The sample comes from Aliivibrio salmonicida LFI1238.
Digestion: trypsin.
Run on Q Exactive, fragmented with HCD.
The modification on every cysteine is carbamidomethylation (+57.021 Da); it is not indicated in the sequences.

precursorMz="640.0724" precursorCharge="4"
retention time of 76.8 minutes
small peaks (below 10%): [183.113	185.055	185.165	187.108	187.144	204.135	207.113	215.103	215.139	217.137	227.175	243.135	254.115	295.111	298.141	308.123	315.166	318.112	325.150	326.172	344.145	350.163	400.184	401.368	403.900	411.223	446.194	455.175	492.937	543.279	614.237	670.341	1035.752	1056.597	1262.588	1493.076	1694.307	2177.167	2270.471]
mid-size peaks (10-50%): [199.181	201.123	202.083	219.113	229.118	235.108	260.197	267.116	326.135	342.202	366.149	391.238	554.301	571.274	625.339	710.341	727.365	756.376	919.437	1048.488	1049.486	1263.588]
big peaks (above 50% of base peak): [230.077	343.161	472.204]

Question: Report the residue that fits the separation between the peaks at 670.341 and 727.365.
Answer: The residue mass of glycine (G) is 57.021, which matches the gap of 57.024.

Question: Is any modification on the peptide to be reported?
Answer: The answer is no.

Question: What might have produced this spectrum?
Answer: {"NDIEVVGINDLIDVEYMAYMLK": "99%"}

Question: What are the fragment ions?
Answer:
ion	m/z
y2	260.197
y3	391.238
y4	554.301
y5	625.339
y6	756.376
y7	919.437
y8	1048.488
y10	1262.588
b2	230.077
b3	343.161
b4	472.204
b5	571.274
b6	670.341
b7	727.365
b3-H2O	325.150
b3-NH3	326.135
b4-NH3	455.175
b7-NH3	710.341
a2	202.083
a3	315.166
a5	543.279
internal DV-CO	187.108
internal LI-CO	199.181
internal DI-CO	201.123
internal AY-CO	207.113
internal DV	215.103
internal IE-CO	215.139
internal LI	227.175
internal DI	229.118
internal AY	235.108
internal IE	243.135
internal YM-CO	267.116
internal YM	295.111
internal IEV	342.202
internal DVE	344.145
internal YMA	366.149
internal GIND	400.184
y8 iso1	1049.486
y10 iso1	1263.588

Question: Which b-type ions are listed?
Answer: b2, b3, b4, b5, b6 and b7.

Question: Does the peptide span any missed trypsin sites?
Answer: None.